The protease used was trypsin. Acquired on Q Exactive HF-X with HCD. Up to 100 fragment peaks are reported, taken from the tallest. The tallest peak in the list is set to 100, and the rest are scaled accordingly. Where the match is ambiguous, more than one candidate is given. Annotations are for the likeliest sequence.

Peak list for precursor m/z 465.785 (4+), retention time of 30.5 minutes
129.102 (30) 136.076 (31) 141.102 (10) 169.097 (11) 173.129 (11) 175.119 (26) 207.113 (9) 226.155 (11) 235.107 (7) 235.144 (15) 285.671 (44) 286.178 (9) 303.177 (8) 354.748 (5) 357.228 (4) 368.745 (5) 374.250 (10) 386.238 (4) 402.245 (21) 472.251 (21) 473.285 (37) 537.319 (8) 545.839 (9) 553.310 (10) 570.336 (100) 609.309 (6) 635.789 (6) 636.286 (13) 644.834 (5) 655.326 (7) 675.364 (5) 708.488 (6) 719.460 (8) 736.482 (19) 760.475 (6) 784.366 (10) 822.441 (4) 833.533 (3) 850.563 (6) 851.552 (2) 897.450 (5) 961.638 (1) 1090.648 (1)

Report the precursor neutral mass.
The value is 1859.111 Da, the product of (m/z − 1.00728) and 4.

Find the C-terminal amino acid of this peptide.
R, that is, arginine.

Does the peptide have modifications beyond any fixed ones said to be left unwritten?
No, none to report.

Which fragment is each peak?
- 175.119: y1
- 303.177: y2
- 402.245: y3
- 473.285: y4
- 570.336: y5
- 285.671: y5^2
- 736.482: b6
- 368.745: b6^2
- 833.533: b7
- 961.638: b8
- 545.839: b9^2
- 553.310: y5-NH3
- 719.460: b6-NH3
- 708.488: a6
- 141.102: int(PA-CO)
- 169.097: int(PA)
- 226.155: int(PK)

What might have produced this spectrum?
KQRPLLPKETVPAVQR 0.99

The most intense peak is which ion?
The peak at m/z 570.336 is assigned to y5, which represents the last 5 residues (PAVQR), charge 1+.

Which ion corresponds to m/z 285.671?
m/z 285.671 is y5^2: the last 5 residues (PAVQR), charge 2+.

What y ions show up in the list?
y1, y2, y3, y4 and y5.

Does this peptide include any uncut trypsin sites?
2 missed, following K1 and K8.